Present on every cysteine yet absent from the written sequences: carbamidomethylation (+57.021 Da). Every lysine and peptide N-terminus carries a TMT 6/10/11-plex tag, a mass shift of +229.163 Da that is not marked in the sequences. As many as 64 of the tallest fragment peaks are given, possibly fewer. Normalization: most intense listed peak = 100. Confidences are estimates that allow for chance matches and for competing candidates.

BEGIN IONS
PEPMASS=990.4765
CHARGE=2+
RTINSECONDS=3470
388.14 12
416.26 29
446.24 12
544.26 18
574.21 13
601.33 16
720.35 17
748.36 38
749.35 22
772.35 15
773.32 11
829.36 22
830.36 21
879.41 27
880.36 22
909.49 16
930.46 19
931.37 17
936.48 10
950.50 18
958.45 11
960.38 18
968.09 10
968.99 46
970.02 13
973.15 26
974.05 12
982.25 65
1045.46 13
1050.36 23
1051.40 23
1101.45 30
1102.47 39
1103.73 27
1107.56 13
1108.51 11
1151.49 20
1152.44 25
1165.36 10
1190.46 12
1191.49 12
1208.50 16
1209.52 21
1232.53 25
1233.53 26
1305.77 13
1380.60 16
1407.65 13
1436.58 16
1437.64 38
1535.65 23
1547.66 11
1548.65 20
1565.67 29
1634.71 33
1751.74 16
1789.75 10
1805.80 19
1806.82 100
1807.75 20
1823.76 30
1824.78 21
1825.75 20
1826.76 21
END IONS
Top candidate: GEQGFMGNTGPTGAVGDR, 99%
Mass error: +0.7 ppm | Explained intensity: 37% | Protein match: Collagen alpha-2(IV) chain (COL4A2, P08572) | Location: 1350-1367 | Organism: Homo sapiens | Observed mass: 1978.938 Da | Order not fixed by the main ion series: G1-E2, P11-T12, G13-A14, V15-D17
Explained peaks: 446.24 = y4, 574.21 = y6, 772.35 = y8, 829.36 = y9, 930.46 = y10, 1101.45 = y12, 1232.53 = y13, 1436.58 = y15, 416.26 = b2, 544.26 = b3, 601.33 = b4, 748.36 = b5, 879.41 = b6, 936.48 = b7, 1050.36 = b8, 1151.49 = b9, 1208.50 = b10, 1805.80 = b17, 1547.66 = y16-17, 1190.46 = b10-18, 388.14 = a2, 720.35 = a5, 982.25 = precursor-17(2+), 749.35 = b5 13C

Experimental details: Origin (species): Homo sapiens. Protein digestion was performed with trypsin. Instrument used: Orbitrap Fusion. Fragmentation used: CID. Fragment tolerance: 0.5 m/z.